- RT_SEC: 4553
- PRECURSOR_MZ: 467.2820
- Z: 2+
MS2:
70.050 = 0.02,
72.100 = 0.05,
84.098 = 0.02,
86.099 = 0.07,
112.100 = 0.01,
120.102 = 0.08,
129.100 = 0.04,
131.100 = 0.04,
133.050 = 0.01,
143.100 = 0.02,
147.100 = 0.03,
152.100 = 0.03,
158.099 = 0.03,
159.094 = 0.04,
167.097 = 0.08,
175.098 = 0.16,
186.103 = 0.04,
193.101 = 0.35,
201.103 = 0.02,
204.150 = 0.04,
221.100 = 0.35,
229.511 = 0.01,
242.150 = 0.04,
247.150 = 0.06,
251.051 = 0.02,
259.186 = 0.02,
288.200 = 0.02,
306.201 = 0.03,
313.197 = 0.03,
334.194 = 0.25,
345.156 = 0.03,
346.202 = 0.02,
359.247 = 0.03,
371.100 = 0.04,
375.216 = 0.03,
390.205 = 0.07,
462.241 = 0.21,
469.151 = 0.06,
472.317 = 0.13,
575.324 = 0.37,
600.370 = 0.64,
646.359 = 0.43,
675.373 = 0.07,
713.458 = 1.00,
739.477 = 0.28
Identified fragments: y2 +LR at 288.200 | y4 +IA at 472.317 | b4 at 462.241 | b5 +I at 575.324 | b6 +A at 646.359
Best hit: HPNIIALR
Estimated confidence: fairly confident
Mods: none
Molecular formula: C42H72N14O10
Precursor error: -6.6 ppm
Matched intensity: 22%
Backbone bonds with an ion: 3 of 7
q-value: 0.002
Precursor neutral mass: 932.549 Da

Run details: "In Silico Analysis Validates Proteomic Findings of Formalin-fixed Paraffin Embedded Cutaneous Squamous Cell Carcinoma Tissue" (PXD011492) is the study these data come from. Sampled organism(s): Homo sapiens. The proteins had been digested by trypsin. Measurements were performed with LTQ Orbitrap as the instrument.